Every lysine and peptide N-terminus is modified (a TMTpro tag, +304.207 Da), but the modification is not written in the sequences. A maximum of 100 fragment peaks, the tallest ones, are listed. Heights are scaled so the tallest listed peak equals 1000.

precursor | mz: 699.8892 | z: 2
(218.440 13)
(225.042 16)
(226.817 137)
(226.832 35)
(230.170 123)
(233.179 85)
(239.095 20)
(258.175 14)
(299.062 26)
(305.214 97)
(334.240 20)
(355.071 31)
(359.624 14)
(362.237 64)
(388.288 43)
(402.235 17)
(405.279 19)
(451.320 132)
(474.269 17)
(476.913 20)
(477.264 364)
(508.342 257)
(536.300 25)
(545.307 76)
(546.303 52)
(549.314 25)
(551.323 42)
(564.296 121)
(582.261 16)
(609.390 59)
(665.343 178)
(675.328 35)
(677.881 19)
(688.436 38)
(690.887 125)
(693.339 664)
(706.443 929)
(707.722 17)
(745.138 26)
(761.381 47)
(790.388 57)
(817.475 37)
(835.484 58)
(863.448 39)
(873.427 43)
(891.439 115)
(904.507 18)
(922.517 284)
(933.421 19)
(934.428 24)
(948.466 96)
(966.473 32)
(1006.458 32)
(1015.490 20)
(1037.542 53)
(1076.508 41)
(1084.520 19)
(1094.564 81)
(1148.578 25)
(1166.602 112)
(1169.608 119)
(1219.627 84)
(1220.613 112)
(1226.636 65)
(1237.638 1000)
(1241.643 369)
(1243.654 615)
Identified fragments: 451.320 (y1), 508.342 (y2), 609.390 (y3), 706.443 (y4), 835.484 (y5), 922.517 (y6), 1037.542 (y7), 362.237 (b1), 477.264 (b2), 564.296 (b3), 693.339 (b4), 790.388 (b5), 891.439 (b6), 948.466 (b7), 688.436 (y4-H2O), 817.475 (y5-H2O), 904.507 (y6-H2O), 675.328 (b4-H2O), 873.427 (b6-H2O), 334.240 (a1), 536.300 (a3), 665.343 (a4), 863.448 (a6), 690.887 (p-H2O^2), 305.214 (cleaved tag)
Shortlist:
#1 GDSEPTGK [99%]
Modifications: only the fixed ones
Chemical formula: C47[13C]14H101N11[15N]4O21
Monoisotopic mass: 1397.7648 Da
Explained intensity: 51%
Bonds covered: 7 of 7
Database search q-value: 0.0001
Precursor neutral mass: 1397.764 Da
Stretches of unproven order: none

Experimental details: Cleaved with trypsin. Mass spectrometer used: Orbitrap Fusion Lumos.